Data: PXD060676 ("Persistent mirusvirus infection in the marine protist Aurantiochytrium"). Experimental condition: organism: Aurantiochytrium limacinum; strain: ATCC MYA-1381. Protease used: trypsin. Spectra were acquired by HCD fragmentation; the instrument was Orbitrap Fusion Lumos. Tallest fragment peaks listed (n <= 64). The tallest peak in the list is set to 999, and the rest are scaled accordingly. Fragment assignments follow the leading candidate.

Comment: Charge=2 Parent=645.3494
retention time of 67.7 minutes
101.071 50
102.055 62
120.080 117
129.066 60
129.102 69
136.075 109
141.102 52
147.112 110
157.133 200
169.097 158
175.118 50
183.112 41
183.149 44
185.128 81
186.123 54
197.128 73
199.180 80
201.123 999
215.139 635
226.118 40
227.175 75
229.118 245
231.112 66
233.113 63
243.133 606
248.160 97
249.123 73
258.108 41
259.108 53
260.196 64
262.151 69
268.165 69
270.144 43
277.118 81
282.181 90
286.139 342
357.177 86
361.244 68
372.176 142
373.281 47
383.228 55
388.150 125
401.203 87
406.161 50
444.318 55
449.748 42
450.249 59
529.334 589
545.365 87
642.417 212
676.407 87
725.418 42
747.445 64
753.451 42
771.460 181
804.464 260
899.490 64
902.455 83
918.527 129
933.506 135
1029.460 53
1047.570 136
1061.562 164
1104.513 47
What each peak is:
201.123  a2
286.139  b3
804.464  y8
229.118  b2
1061.562  y11
933.506  y9
147.112  y1
676.407  y6
545.365  y5
357.177  b4
129.102  y1-H2O
260.196  y2
747.445  y7
102.055  Imm-E
444.318  y4
373.281  y3
258.108  int GAE
Top candidate: DIGAEGAMTALLK - 90%
Modifications: none
Molecular formula: C55H96N14O19S
Intensity explained: 35%
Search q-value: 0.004
Observed mass: 1288.684 Da
Residues the ladder does not order: D1-I2